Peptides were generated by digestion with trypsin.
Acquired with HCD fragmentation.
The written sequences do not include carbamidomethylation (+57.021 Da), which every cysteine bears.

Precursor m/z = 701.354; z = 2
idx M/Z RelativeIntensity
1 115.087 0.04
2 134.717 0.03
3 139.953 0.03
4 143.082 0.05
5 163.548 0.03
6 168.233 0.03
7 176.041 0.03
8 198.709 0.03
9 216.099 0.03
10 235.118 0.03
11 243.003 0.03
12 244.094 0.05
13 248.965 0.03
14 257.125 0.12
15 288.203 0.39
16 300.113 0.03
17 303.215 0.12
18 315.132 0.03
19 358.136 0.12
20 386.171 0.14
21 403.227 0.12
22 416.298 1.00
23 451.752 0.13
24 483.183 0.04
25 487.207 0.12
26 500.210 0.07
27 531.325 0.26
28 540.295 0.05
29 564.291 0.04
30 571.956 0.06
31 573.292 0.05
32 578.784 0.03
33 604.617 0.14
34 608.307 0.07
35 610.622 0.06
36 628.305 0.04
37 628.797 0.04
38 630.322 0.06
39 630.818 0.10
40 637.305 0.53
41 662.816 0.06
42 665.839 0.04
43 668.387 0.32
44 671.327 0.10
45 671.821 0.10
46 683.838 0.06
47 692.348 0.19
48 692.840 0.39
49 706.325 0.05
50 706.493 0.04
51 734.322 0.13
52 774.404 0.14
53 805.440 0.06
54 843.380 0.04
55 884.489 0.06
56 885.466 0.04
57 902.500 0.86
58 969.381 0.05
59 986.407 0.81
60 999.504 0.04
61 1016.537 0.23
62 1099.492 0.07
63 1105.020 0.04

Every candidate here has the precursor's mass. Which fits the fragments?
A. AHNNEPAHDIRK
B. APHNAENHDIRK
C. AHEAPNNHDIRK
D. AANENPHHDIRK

D, AANENPHHDIRK.

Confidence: 99%
Assignments:
303.215  y2
416.298  y3
531.325  y4
668.387  y5
805.440  y6
403.227  y6 2+
902.500  y7
451.752  y7 2+
1016.537  y8
573.292  y9 2+
630.322  y10 2+
665.839  y11 2+
143.082  b2
257.125  b3
386.171  b4
500.210  b5
734.322  b7
986.407  b9
1099.492  b10
628.305  b11 2+
884.489  y7-H2O
885.466  y7-NH3
999.504  y8-NH3
564.291  y9-H2O 2+
483.183  b5-NH3
969.381  b9-NH3
115.087  a2
706.325  a7
692.348  prec-H2O 2+
692.840  prec-NH3 2+
216.099  int. NE-CO
235.118  int. PH
244.094  int. NE
315.132  int. ANE
358.136  int. NEN
487.207  int. PHHD